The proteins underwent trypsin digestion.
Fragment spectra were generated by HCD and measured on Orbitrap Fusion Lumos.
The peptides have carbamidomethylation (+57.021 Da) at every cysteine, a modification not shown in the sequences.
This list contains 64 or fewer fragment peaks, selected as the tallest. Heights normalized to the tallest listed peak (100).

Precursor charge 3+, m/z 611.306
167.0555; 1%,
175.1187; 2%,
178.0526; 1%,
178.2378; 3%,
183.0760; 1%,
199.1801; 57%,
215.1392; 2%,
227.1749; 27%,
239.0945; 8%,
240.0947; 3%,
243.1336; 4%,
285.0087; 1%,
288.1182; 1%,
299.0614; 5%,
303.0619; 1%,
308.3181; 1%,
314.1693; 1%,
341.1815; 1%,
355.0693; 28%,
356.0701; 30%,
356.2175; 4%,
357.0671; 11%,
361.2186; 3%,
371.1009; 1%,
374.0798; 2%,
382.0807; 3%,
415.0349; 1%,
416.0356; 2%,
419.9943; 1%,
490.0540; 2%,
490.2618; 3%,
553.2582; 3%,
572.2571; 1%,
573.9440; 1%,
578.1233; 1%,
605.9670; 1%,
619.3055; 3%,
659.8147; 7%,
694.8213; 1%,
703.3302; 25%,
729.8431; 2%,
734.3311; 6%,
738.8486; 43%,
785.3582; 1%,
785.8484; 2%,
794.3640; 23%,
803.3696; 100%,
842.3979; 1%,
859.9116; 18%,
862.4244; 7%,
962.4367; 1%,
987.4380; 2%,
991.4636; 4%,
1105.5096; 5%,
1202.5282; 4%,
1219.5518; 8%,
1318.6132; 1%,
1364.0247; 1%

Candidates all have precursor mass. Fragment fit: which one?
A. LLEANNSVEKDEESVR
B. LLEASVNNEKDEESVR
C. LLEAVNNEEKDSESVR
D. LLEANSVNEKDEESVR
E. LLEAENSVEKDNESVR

LLEASVNNEKDEESVR, option B. Totals of matched b and y ions: 13 for A, 18 for B, 9 for C, 15 for D and 9 for E.

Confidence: confident, 99%
Identified fragments:
803.37: y14²⁺
199.18: a2
738.85: y13²⁺
227.17: b2
703.33: y12²⁺
794.36: y14-H2O²⁺
859.91: y15²⁺
1219.55: y10
659.81: y11²⁺
862.42: y7
734.33: y6
1105.51: y9
356.22: b3
991.46: y8
243.13: internal LE
1202.53: y10-NH3
553.26: y9²⁺
490.26: y4
619.31: y5
361.22: y3
175.12: y1
729.84: y13-H2O²⁺
215.14: internal LE-CO
694.82: y12-NH3²⁺
314.17: internal LEA
1318.61: y11
288.12: internal EAS